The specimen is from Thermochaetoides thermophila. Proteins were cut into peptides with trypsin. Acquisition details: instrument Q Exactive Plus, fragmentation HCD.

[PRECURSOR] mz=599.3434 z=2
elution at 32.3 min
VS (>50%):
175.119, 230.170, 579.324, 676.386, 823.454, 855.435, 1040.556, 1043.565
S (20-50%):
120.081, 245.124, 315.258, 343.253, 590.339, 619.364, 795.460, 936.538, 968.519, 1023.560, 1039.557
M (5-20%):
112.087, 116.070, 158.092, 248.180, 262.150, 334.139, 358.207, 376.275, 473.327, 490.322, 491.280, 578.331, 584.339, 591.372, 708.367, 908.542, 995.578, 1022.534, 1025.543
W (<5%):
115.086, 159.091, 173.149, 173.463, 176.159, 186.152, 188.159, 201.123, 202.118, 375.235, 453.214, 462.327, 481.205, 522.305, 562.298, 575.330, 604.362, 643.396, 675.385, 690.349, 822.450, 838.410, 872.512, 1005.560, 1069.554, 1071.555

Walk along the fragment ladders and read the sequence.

The neutral mass is 1196.672 Da for the 2+ precursor at m/z 599.3434.

Starting from water plus a proton (19.018), the y series reads from the C-terminus:
y1 175.119: +156.101 = R
y2 262.150: +87.031 = S
y3 375.235: +113.085 = L/I
y4 522.305: +147.070 = F
y5 579.324: +57.019 = G
y6 708.367: +129.043 = E
y7 855.435: +147.068 = F
Mass difference, last y ion to MH+: 342.24 = L/I with the terminal +229.16

b ladder, read from the N-terminal end, beginning with a proton (1.007):
b1 343.253: +342.246 = L/I with the terminal +229.16
b2 490.322: +147.069 = F
b3 619.364: +129.042 = E
b4 676.386: +57.022 = G
b5 823.454: +147.068 = F
b6 936.538: +113.084 = L/I
b7 1023.560: +87.022 = S
Whole peptide (MH+, less water) minus the last b ion: 156.11 = R

With a calculated mass of 1196.676 Da, [TMT6plex]-LFEGFLSR is the matched peptide. The masses do not tell L from I, so that choice is not read from the ladders.

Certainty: 99%
What each peak is: 823.454: b5 | 855.435: y7 | 230.170: intact tag | 676.386: b4 | 579.324: y5 | 175.119: y1 | 590.339: p-H2O++ | 936.538: b6 | 343.253: b1 | 120.081: immonium F | 619.364: b3 | 795.460: a5 | 245.124: y2-NH3 | 315.258: a1 | 1023.560: b7 | 490.322: b2 | 708.367: y6 | 158.092: y1-NH3 | 358.207: y3-NH3 | 262.150: y2 | 591.372: a3 | 112.087: immonium R-NH3 | 908.542: a6 | 334.139: internal-FEG | 995.578: a7 | 1005.560: b7-H2O | 462.327: a2 | 375.235: y3 | 201.123: internal-LS | 562.298: y5-NH3 | 838.410: y7-NH3 | 481.205: internal-FEGF | 522.305: y4